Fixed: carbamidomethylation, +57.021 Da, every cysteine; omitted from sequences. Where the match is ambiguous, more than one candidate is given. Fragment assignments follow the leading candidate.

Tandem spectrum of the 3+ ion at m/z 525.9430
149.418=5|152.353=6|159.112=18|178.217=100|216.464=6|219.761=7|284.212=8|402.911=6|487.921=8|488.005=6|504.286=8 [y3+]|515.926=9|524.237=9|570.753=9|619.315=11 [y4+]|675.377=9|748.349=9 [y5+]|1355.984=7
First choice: IKDIAWTEDSK(+114.04)R (90%)
Modifications: a diglycine remnant of ubiquitin on K11 | Calculated monoisotopic mass: 1574.8053 Da | Intensity explained: 12% | Bonds covered: 3 of 11 | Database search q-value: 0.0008 | Organism: Homo sapiens | Order not shown by the fragments: I1-T7, S10-R12

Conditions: organism=Homo sapiens. Recorded for this sample: strain: HEK293T; material: cells; extract: K-ε-GG ubiquitin remnant peptide enrichment. Proteolysis: trypsin. The fragmentation method was HCD, and the measurements were made on Orbitrap Fusion Lumos.